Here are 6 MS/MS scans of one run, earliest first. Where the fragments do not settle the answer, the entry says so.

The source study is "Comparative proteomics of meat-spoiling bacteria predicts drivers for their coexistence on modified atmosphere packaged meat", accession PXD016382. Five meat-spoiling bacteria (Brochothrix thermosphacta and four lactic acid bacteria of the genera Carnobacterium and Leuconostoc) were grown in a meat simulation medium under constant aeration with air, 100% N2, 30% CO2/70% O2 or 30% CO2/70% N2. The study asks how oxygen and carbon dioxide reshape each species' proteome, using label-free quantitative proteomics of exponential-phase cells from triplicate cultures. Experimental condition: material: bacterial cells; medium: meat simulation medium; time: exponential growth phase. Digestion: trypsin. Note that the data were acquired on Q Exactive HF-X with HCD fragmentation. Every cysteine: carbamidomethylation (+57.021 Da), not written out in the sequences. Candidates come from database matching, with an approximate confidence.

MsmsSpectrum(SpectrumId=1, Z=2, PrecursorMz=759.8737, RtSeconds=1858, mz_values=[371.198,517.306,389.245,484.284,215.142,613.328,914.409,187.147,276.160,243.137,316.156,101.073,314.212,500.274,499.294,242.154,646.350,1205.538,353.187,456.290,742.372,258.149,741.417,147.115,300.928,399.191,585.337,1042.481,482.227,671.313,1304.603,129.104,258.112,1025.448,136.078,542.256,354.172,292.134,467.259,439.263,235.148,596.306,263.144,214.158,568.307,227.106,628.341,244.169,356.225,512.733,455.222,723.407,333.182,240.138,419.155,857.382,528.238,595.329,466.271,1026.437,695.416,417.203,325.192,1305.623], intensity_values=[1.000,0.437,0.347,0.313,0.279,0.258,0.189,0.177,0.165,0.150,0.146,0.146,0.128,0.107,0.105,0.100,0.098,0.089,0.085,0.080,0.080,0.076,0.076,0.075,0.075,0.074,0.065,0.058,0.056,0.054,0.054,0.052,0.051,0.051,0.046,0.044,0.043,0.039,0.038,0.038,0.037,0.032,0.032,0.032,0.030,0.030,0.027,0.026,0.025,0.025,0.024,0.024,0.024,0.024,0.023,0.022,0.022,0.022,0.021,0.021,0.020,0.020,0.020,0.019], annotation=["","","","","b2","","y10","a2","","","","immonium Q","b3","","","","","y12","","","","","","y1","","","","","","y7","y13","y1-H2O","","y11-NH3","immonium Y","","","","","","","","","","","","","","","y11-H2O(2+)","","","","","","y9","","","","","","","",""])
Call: TIVYQGDAGN(-17.03)GQNAK
Probability correct: 0.15
Runners-up: TIVYQGDAGNGQN(-17.03)AK (0.15); TIVYQGDAGNGQ(-17.03)NAK (0.05)
The fragments leave the site open.

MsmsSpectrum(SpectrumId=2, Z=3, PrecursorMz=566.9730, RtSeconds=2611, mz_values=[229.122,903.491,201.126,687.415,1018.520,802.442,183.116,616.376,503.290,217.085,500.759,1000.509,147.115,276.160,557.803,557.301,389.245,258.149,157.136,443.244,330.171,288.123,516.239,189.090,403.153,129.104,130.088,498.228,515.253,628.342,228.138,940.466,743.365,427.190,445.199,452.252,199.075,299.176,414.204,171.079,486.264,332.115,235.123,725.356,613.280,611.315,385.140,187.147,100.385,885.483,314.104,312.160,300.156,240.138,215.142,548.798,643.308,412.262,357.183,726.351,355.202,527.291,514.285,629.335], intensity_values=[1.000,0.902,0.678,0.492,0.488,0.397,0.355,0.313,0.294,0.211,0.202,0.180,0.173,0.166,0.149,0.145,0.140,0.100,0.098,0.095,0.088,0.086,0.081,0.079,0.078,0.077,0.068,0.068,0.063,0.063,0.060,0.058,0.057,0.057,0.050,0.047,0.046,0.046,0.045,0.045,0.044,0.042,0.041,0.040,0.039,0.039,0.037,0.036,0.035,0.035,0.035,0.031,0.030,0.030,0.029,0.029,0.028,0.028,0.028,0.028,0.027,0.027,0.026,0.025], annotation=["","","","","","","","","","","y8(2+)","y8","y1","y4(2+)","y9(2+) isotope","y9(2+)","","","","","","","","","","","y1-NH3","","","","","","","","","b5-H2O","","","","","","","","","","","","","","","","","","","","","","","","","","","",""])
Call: GIAVEDLQSAYKEFK picked at isotope +1
Probability correct: 0.30

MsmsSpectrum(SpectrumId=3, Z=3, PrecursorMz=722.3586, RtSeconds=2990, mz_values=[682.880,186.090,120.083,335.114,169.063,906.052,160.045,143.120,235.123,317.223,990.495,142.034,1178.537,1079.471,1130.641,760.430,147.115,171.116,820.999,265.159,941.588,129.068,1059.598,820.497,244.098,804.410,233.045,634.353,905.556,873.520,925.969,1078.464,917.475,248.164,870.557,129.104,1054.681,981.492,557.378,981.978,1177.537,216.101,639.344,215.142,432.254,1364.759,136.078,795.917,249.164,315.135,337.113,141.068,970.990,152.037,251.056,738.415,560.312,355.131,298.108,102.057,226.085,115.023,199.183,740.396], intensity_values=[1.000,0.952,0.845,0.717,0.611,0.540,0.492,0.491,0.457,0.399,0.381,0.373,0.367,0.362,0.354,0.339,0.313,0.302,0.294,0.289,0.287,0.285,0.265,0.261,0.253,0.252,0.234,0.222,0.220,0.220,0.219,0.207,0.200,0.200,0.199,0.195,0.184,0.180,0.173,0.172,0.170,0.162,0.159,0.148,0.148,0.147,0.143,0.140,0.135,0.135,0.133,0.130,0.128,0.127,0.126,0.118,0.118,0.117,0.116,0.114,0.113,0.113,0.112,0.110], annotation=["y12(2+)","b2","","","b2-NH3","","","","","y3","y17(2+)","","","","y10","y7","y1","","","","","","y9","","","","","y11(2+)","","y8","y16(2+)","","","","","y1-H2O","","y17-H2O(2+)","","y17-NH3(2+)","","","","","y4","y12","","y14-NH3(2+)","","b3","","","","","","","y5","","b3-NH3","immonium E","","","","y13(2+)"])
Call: GQENEQDPHAWLSIQN(+0.98)GIK
Probability correct: 0.99

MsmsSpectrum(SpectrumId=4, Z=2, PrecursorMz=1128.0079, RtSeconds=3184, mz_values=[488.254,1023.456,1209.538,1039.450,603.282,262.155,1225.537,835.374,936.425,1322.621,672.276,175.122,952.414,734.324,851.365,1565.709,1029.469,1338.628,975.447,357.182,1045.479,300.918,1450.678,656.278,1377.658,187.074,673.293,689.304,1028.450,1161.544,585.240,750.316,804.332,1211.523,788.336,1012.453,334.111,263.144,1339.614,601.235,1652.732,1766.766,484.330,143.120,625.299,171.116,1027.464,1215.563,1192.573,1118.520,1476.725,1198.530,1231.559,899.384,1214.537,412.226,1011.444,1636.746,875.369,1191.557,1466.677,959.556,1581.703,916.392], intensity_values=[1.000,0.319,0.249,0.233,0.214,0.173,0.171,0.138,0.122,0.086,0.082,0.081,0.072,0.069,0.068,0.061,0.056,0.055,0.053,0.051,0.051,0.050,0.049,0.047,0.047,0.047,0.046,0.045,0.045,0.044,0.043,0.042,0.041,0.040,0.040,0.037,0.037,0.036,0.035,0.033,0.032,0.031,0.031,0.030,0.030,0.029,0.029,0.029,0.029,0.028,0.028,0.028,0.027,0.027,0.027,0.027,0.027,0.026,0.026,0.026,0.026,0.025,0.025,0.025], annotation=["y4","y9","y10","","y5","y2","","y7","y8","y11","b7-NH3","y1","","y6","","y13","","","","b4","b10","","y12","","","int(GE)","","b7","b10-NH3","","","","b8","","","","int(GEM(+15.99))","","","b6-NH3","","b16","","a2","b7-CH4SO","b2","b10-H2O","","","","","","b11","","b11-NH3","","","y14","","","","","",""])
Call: GLGEM(+15.99)NADQLWSTTMDPESR picked at isotope +1
Probability correct: 0.99

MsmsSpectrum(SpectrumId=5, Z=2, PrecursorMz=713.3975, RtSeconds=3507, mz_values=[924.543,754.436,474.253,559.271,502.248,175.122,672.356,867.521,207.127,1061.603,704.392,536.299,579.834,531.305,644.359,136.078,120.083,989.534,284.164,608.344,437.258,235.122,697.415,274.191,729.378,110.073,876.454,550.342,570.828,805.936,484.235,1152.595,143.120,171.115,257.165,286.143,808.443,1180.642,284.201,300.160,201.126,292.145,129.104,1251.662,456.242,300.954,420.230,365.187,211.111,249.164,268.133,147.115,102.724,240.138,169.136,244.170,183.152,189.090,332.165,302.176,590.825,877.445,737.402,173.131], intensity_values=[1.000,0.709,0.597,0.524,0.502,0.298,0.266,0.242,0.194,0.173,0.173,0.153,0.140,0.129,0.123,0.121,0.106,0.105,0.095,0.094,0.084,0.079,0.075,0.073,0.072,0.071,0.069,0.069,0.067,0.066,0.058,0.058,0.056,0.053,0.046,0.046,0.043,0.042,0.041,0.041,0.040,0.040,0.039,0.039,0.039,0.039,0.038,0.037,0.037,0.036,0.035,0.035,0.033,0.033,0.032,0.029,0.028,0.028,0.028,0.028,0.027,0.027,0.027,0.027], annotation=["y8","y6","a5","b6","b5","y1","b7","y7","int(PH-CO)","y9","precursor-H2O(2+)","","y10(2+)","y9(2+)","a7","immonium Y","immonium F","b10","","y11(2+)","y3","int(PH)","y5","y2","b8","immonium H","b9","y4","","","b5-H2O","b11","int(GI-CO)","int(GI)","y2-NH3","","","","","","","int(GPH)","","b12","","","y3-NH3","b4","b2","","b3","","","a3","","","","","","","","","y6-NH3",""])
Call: LN(-17.03)GPHGIGFLYVR
Probability correct: 0.75

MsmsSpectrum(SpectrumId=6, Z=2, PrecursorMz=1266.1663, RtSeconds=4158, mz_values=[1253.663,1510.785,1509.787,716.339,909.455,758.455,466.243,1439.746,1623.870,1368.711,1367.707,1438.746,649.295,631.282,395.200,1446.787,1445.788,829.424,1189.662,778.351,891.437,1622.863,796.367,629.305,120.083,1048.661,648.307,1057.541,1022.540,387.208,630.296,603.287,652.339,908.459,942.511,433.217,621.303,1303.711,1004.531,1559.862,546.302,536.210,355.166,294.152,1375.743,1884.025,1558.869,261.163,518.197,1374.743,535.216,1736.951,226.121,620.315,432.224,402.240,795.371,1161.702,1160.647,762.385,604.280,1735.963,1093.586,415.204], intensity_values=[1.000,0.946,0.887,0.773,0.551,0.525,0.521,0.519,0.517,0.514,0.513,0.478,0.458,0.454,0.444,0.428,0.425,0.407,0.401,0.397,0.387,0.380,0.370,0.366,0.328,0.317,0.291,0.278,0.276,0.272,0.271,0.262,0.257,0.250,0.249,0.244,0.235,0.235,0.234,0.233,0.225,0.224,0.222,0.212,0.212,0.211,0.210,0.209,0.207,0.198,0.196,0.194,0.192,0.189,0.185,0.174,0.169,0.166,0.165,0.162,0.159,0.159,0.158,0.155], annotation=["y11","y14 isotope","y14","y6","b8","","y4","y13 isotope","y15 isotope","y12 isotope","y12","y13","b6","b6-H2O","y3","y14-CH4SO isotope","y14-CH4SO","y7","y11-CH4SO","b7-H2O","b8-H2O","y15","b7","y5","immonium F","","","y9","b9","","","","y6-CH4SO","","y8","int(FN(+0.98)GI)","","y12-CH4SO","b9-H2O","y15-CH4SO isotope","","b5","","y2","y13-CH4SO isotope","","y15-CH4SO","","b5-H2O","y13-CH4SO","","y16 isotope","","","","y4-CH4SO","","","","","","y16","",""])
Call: TDFN(+0.98)GIFLIAANPVDILSYATM(+15.99)K
Probability correct: 0.90